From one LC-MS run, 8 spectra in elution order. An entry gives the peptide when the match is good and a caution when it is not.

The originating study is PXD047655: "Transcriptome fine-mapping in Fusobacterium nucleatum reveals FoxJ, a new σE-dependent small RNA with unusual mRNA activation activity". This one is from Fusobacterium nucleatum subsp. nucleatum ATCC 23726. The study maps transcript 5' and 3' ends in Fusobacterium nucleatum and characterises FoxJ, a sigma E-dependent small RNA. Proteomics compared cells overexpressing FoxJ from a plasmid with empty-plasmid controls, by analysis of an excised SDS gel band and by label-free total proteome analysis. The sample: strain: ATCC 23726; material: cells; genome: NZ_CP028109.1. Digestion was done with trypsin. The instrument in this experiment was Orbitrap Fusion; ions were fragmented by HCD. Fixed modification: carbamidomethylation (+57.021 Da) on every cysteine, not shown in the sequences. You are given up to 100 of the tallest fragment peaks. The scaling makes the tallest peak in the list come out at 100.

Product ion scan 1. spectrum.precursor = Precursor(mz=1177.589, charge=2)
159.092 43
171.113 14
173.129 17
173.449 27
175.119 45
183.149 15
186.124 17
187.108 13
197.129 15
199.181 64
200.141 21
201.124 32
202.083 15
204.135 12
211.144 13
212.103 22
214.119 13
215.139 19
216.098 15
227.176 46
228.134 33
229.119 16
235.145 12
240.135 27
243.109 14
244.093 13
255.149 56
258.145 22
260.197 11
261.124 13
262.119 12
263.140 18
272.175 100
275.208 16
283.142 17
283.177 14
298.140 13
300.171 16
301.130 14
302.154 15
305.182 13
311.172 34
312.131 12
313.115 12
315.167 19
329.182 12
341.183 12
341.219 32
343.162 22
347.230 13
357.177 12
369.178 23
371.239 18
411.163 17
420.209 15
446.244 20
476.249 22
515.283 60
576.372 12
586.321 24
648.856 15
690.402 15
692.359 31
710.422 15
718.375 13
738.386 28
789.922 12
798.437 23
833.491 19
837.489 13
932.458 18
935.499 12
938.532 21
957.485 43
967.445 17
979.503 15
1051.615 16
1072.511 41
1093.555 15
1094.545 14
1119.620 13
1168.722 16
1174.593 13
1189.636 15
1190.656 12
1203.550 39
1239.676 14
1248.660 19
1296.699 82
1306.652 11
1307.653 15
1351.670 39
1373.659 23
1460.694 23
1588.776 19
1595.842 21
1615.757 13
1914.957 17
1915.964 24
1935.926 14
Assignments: 204.135 = y2; 305.182 = y3; 692.359 = y7; 979.503 = y10; 1093.555 = y11; 1306.652 = y13; 343.162 = b3; 186.124 = y2-H2O; 187.108 = a2; 315.167 = a3; 1307.653 = y13 isotope
Proposed peptides:
1) DVQNSLGAYVNVNSSITNTATGK isolated at M+1 [50%]

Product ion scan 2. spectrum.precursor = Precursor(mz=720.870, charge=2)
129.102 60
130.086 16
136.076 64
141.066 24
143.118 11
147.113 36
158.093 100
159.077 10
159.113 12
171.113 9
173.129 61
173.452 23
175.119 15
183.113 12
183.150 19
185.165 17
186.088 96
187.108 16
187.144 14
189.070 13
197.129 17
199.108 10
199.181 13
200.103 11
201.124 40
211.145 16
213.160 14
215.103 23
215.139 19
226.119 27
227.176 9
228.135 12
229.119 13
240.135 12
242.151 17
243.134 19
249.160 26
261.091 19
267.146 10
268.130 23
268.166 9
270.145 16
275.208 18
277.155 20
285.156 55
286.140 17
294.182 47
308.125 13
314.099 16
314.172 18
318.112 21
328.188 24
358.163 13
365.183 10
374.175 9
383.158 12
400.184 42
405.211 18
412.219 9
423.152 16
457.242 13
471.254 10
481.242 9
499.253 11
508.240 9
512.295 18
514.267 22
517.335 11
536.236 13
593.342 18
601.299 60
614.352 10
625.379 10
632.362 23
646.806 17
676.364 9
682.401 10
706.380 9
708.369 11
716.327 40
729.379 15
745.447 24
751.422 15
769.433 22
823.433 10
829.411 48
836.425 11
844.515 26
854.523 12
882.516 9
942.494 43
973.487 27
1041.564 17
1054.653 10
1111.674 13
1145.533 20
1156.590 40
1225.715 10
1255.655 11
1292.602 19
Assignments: 147.113 = y1; 294.182 = y2; 457.242 = y3; 514.267 = y4; 601.299 = y5; 716.327 = y6; 829.411 = y7; 942.494 = y8; 1041.564 = y9; 1156.590 = y10; 1255.655 = y11; 186.088 = b2; 285.156 = b3; 400.184 = b4; 499.253 = b5; 129.102 = y1-H2O; 130.086 = y1-NH3; 277.155 = y2-NH3; 267.146 = b3-H2O; 268.130 = b3-NH3; 383.158 = b4-NH3; 481.242 = b5-H2O; 158.093 = a2; 471.254 = a5; 286.140 = AVD internal; 308.125 = SGY internal; 314.172 = VDV internal; 328.188 = DVI internal; 423.152 = N(+0.98)SGY internal; 136.076 = Imm-Y
Proposed peptides:
1) NAVDVIIN(+0.98)SGYFK [99%]

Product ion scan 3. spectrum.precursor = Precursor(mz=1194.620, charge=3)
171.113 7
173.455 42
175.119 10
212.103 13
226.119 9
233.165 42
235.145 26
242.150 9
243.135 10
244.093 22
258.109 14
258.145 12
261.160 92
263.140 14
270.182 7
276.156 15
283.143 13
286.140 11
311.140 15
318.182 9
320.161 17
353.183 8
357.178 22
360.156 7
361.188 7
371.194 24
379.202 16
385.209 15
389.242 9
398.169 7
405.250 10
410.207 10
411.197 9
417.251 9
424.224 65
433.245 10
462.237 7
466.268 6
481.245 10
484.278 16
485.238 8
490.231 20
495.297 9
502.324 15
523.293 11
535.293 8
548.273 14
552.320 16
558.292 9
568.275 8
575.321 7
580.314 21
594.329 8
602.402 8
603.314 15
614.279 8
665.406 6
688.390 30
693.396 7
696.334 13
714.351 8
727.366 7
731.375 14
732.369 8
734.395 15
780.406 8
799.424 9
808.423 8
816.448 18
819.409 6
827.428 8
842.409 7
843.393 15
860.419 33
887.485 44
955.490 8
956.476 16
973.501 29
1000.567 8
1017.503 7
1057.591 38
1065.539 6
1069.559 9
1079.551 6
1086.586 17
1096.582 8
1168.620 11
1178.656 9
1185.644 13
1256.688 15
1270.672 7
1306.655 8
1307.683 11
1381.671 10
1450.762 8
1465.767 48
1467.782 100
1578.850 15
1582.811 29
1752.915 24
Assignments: 276.156 = y2; 389.242 = y3; 502.324 = y4; 688.390 = y6; 816.448 = y7; 887.485 = y8; 1000.567 = y9; 1057.591 = y10; 1185.644 = y11; 1256.688 = y12; 1467.782 = y14; 734.395 = y14 2+; 1582.811 = y15; 1752.915 = y17; 371.194 = b7 2+; 258.145 = y2-H2O; 799.424 = y7-NH3; 1168.620 = y11-NH3; 1450.762 = y14-NH3; 410.207 = b4-H2O; 242.150 = GIA internal; 270.182 = VGI internal; 283.143 = PNA internal; 286.140 = GID internal; 320.161 = YVG internal; 385.209 = EAIA internal; 398.169 = DPNA internal; 411.197 = PNAQ internal; 424.224 = LFY internal; 433.245 = YVGI internal; 523.293 = LFYV internal; 552.320 = KLFY internal
Proposed peptides:
1) KPSDEAIASYDKLFYVGIDPNAQGIAQGELIEK isolated at M+2 [90%]

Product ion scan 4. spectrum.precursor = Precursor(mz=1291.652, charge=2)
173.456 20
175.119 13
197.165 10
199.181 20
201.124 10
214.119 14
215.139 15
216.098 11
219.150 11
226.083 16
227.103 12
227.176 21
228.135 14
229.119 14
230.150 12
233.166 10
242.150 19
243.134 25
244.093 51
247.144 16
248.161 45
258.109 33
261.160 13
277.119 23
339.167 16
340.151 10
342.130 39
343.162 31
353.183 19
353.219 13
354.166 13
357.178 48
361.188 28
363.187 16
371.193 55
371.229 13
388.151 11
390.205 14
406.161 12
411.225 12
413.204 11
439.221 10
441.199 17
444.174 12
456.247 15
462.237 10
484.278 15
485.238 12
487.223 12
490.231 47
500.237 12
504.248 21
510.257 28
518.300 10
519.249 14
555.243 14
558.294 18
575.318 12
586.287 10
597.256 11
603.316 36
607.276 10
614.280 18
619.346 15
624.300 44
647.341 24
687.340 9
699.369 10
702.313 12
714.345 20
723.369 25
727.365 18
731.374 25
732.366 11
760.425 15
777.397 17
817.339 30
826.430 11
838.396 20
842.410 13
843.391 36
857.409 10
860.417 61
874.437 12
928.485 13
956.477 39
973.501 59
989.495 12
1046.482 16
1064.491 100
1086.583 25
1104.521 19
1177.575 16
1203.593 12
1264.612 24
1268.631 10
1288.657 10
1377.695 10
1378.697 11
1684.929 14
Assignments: 248.161 = y2; 363.187 = y3; 510.257 = y4; 624.300 = y5; 723.369 = y6; 838.396 = y7; 1064.491 = y9; 1177.575 = y10; 1264.612 = y11; 1377.695 = y12; 371.229 = b3; 518.300 = b4; 647.341 = b5; 760.425 = b6; 989.495 = b8; 1104.521 = b9; 1203.593 = b10; 230.150 = y2-H2O; 607.276 = y5-NH3; 1046.482 = y9-H2O; 353.219 = b3-H2O; 619.346 = a5; 339.167 = EIN-H2O internal; 342.130 = PED internal; 343.162 = IND internal; 357.178 = EIN internal; 361.188 = VNF internal; 388.151 = EFE-H2O internal; 390.205 = LEF internal; 406.161 = EFE internal; 441.199 = PEDV internal; 444.174 = NDDV internal; 504.248 = FEIN internal; 519.249 = LEFE internal; 555.243 = PEDVN internal; 702.313 = PEDVNF internal; 1378.697 = y12 isotope
Proposed peptides:
1) KLEFEINDDVLSLPEDVNFDTK isolated at M+2 [99%]

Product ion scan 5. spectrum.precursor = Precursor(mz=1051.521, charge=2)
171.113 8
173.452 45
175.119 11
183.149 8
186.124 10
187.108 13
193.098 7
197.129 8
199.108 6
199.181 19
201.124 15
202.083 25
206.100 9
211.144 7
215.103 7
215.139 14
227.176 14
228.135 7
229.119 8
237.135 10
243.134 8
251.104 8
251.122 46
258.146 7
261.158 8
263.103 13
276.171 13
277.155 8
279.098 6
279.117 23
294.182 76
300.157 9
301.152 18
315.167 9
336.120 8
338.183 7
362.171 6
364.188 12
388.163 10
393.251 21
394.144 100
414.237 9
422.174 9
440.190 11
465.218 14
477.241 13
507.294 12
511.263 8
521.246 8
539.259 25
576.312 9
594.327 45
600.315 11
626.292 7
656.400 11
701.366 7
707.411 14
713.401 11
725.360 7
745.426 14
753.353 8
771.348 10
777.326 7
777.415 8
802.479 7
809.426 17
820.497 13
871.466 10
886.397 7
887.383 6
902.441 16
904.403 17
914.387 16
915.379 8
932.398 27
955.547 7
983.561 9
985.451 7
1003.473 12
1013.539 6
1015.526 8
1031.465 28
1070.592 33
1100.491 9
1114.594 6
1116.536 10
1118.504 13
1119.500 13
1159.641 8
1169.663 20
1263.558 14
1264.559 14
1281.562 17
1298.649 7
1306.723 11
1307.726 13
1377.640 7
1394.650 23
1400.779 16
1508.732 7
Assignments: 294.182 = y2; 393.251 = y3; 507.294 = y4; 594.327 = y5; 707.411 = y6; 820.497 = y7; 983.561 = y8; 1070.592 = y9; 1169.663 = y10; 1306.723 = y11; 279.117 = b2; 394.144 = b3; 932.398 = b8; 1031.465 = b9; 1118.504 = b10; 1281.562 = b11; 1394.650 = b12; 276.171 = y2-H2O; 277.155 = y2-NH3; 576.312 = y5-H2O; 802.479 = y7-H2O; 777.326 = b7-H2O; 914.387 = b8-H2O; 915.379 = b8-NH3; 1100.491 = b10-H2O; 1263.558 = b11-H2O; 251.122 = a2; 904.403 = a8; 1003.473 = a9; 187.108 = VS internal; 199.181 = LI-CO internal; 201.124 = IS internal; 202.083 = SN internal; 215.103 = DV internal; 227.176 = LI internal; 237.135 = HV internal; 251.104 = SY internal; 263.103 = FD internal; 301.152 = VSN internal; 315.167 = ISN internal; 338.183 = THV internal; 362.171 = FDV internal; 364.188 = SYL internal; 414.237 = ISNV internal; 440.190 = SNTH internal; 1119.500 = b10 isotope; 1264.559 = b11-H2O isotope; 1307.726 = y11 isotope
Proposed peptides:
1) MFDVSNTHVSYLISNVFK isolated at M+1 [99%]

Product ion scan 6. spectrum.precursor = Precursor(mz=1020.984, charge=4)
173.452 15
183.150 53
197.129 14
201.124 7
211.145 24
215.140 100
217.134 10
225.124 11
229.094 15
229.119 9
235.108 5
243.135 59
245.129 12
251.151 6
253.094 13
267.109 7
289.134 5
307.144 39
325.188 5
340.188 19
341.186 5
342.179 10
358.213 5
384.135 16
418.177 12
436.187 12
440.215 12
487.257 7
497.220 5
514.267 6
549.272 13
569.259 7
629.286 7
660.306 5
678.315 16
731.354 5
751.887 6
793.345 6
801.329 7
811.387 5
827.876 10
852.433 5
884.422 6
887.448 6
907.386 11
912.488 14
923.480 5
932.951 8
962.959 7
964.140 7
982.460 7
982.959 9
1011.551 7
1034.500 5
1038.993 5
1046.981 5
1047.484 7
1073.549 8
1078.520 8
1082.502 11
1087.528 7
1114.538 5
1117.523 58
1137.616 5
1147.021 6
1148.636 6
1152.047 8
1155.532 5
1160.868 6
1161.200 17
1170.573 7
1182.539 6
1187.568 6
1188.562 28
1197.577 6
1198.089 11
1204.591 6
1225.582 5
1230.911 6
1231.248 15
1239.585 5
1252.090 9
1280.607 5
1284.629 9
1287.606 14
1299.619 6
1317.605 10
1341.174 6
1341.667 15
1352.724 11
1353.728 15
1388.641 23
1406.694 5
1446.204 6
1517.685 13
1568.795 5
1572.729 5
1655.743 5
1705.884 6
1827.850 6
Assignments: 307.144 = y2; 436.187 = y3; 549.272 = y4; 678.315 = y5; 793.345 = y6; 907.386 = y7; 1117.523 = y9; 1188.562 = y10; 1317.605 = y11; 1388.641 = y12; 1517.685 = y13; 827.876 = y14 2+; 884.422 = y15 2+; 964.140 = y24 3+; 1160.868 = y30 3+; 1230.911 = y32 3+; 243.135 = b2; 487.257 = b4; 289.134 = y2-H2O; 418.177 = y3-H2O; 660.306 = y5-H2O; 225.124 = b2-H2O; 1204.591 = b21-H2O 2+; 215.140 = a2; 183.150 = PI-CO internal; 211.145 = PI internal; 217.134 = FP-CO internal; 245.129 = FP internal; 251.151 = LH internal; 267.109 = HE internal; 325.188 = PLN internal; 340.188 = PIE internal; 358.213 = IFP internal; 440.215 = PLND internal; 569.259 = PLNDE internal; 1161.200 = y30 3+ isotope; 1231.248 = y32 3+ isotope
Proposed peptides:
1) EIFPIESSN(+0.98)GDVRLEYIGYELHEAEAPLNDELECK isolated at M+1 [70%]
2) EIFPIESSNGDVRLEYIGYELHEAEAPLNDELECK isolated at M+2 [20%]

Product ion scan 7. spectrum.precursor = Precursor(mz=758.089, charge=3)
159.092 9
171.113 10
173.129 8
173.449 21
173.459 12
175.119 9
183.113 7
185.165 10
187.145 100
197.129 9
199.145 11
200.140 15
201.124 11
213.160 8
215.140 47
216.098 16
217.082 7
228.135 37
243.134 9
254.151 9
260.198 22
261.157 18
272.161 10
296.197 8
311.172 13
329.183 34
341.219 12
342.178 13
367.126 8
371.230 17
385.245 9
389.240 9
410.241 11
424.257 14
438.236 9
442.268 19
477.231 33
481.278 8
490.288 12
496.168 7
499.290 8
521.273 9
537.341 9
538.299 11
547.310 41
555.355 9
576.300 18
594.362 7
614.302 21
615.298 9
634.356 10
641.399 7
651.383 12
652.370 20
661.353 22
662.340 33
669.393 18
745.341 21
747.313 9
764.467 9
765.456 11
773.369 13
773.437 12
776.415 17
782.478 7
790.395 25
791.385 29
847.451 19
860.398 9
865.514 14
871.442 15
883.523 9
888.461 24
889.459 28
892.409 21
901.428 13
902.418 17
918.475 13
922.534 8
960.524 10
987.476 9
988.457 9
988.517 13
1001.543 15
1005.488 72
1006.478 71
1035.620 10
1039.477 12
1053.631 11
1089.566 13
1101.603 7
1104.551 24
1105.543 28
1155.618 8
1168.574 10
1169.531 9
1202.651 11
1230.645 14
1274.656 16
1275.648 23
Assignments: 260.198 = y2; 389.240 = y3; 490.288 = y4; 547.310 = y5; 662.340 = y6; 791.385 = y7; 1006.478 = y9; 1105.543 = y10; 1275.648 = y12; 215.140 = b2; 329.183 = b3; 442.268 = b4; 499.290 = b5; 669.393 = b7; 782.478 = b8; 883.523 = b9; 1053.631 = b11; 371.230 = y3-H2O; 773.369 = y7-H2O; 901.428 = y8-H2O; 902.418 = y8-NH3; 988.457 = y9-H2O; 197.129 = b2-H2O; 311.172 = b3-H2O; 424.257 = b4-H2O; 481.278 = b5-H2O; 538.299 = b6-H2O; 651.383 = b7-H2O; 652.370 = b7-NH3; 764.467 = b8-H2O; 765.456 = b8-NH3; 865.514 = b9-H2O; 1035.620 = b11-H2O; 187.145 = a2; 641.399 = a7; 171.113 = LG internal; 185.165 = LV-CO internal; 200.140 = LN-CO internal; 213.160 = LV internal; 216.098 = SQ internal; 228.135 = LN internal; 243.134 = EL internal; 254.151 = TLG-H2O internal; 272.161 = TLG internal; 341.219 = LNL internal; 342.178 = NLGG internal; 385.245 = GILT internal
Proposed peptides:
1) TLNLGGILTLGLVSQEN(+0.98)GTELK isolated at M+1 [75%]
2) TLNLGGILTLGLVSQENGTELK isolated at M+2 [10%]

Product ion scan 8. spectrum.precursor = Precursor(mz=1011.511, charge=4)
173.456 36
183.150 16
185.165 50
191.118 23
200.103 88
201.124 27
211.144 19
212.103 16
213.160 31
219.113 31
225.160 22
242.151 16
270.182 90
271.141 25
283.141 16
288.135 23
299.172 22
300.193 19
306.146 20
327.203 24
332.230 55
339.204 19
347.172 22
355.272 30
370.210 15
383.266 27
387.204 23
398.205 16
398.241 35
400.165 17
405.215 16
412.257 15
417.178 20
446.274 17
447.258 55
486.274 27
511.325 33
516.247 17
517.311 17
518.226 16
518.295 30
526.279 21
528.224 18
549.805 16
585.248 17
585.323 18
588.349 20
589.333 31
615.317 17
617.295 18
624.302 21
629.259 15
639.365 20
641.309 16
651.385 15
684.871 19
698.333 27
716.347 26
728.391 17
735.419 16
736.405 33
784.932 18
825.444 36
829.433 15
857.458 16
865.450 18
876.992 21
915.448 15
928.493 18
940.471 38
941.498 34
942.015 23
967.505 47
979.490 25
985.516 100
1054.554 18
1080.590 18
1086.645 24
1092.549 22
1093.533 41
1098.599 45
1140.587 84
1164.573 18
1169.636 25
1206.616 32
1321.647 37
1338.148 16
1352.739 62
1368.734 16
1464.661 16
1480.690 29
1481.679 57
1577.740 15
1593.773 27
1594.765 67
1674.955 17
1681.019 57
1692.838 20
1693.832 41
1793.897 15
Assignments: 332.230 = y3; 447.258 = y4; 518.295 = y5; 589.333 = y6; 736.405 = y7; 865.450 = y8; 979.490 = y9; 1093.533 = y10; 1206.616 = y11; 1321.647 = y12; 1481.679 = y13; 1594.765 = y14; 1693.832 = y15; 1164.573 = y21 2+; 270.182 = b3; 383.266 = b4; 511.325 = b6; 857.458 = b10; 928.493 = b11; 985.516 = b12; 1098.599 = b13; 1169.636 = b14; 1368.734 = b16; 1464.661 = y13-NH3; 1577.740 = y14-NH3; 651.385 = b8-H2O; 967.505 = b12-H2O; 1080.590 = b13-H2O; 355.272 = a4; 242.151 = IGA internal; 271.141 = AQA internal; 288.135 = GFT-H2O internal; 299.172 = IGAG internal; 300.193 = TVV internal; 306.146 = GFT internal; 347.172 = QAF internal; 370.210 = GIAQ internal; 405.215 = GFTV internal
Proposed peptides:
1) VGIIGAGTMGAGIAQAFAQTEGFTVVLCDINNEFAAN(+0.98)GKK isolated at M+1 [90%]